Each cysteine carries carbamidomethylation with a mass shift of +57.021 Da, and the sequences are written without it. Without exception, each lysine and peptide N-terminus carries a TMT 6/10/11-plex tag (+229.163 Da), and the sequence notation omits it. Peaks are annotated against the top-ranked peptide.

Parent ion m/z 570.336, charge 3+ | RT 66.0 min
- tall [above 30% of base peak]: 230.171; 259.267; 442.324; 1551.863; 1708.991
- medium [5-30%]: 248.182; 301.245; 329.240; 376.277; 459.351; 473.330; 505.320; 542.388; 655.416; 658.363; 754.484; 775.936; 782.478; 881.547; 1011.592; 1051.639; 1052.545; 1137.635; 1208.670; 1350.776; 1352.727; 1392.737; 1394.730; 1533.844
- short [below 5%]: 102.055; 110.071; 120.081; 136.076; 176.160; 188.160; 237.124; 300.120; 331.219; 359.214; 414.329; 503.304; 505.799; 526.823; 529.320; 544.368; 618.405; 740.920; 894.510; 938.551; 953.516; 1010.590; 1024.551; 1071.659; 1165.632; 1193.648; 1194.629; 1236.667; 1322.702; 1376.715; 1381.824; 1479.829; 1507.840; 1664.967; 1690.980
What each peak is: nothing assigned
Peptide call: no peptide assigned
Measured neutral mass: 1707.986 Da

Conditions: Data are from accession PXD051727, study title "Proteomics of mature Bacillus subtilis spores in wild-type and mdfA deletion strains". Taxon: Bacillus subtilis PY79. Sample conditions: strain: PY79; material: mature spores; extract: high pH reversed-phase peptide fraction; fraction: 4. The proteins had been digested by trypsin. The mass spectrometer was Orbitrap Fusion.